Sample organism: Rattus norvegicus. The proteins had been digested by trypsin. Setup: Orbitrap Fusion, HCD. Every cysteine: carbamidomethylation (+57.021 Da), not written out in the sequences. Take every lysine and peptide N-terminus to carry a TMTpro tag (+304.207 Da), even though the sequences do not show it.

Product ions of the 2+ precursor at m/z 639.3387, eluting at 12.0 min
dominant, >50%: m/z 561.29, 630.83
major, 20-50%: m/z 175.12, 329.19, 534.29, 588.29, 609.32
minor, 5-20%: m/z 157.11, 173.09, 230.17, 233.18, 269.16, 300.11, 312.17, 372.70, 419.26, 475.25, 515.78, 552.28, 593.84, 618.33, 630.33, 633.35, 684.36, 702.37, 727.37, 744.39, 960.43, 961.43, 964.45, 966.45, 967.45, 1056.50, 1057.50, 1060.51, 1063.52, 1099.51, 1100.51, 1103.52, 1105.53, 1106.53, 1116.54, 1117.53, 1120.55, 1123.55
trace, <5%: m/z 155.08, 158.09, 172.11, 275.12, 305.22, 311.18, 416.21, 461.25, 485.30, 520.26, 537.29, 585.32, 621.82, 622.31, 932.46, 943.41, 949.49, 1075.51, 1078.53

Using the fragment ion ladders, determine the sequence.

Precursor m/z 639.3387, charge 2+, neutral mass 1276.663 Da.

y ions in order from the C-terminus, measured from water plus a proton (19.018):
y1 175.12: +156.10 = R
y3 329.19: +154.07 = a gap that fits G + P (order open)
y4 485.30: +156.11 = R
y6 744.39: +259.09 = a gap that fits C(+57.02) + V, or M + Q (order open)
What remains between the final y ion and the whole peptide (MH+)? 533.28 = a gap that fits D + N, after taking off the terminal +304.21 (order open)

b series (read from the N-terminus; start 1.007, a proton):
b1 419.26: +418.25 = N with the terminal +304.21
b2 534.29: +115.03 = D
b3 633.35: +99.06 = V
b5 949.49: +316.14 = a gap that fits C(+57.02) + R (order open)
The whole peptide (MH+ - H2O) lies 310.17 above the last b ion, matching residues not identified by this step

b 633.35 plus y 485.30 differs from the neutral mass plus two protons by 160.03 = C(+57.02)

Putting the steps together: NDVCR(154.07 Da)R. This is not a full sequence.

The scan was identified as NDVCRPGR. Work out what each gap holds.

154.07 Da is PG, whose residues add up to 154.074.
The peptide's calculated mass is 1276.663 Da.

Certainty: 99%
Fragment matches: 175.12 is y1, 329.19 is y3, 485.30 is y4, 744.39 is y6, 372.70 is y6++, 419.26 is b1, 534.29 is b2, 633.35 is b3, 949.49 is b5, 475.25 is b5++, 552.28 is b7++, 157.11 is y1-H2O, 158.09 is y1-NH3, 311.18 is y3-H2O, 312.17 is y3-NH3, 727.37 is y6-NH3, 932.46 is b5-NH3, 630.33 is precursor-H2O++, 630.83 is precursor-NH3++, 416.21 is int(VCR), 305.22 is tag ion